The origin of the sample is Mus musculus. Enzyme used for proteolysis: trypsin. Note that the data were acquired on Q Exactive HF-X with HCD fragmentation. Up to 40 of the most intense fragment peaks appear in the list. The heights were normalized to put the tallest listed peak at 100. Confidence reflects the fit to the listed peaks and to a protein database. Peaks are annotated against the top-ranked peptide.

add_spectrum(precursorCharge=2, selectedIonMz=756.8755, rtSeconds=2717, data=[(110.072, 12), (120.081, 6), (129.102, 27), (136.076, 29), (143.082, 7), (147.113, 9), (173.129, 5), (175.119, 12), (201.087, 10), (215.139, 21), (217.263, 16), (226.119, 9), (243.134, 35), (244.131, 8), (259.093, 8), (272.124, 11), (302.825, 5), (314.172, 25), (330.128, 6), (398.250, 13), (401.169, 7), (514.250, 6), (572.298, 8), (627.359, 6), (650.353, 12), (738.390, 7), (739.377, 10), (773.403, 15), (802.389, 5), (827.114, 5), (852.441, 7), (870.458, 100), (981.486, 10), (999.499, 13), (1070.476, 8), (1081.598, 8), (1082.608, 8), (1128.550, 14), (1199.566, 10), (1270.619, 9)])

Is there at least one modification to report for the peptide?
Modifications to report: none.

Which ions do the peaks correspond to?
y1 = 147.113, y7 = 773.403, y8 = 870.458, y9 = 999.499, y10 = 1128.550, y12 = 1270.619, b2 = 243.134, b3 = 314.172, b5 = 514.250, y1-H2O = 129.102, y8-H2O = 852.441, y9-H2O = 981.486, a2 = 215.139, internal-AA = 143.082, internal-EA = 201.087, internal-EE = 259.093, internal-EAA = 272.124, internal-AEE = 330.128, internal-EAAE = 401.169

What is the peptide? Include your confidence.
LEAAEEPPGEELTK, 99%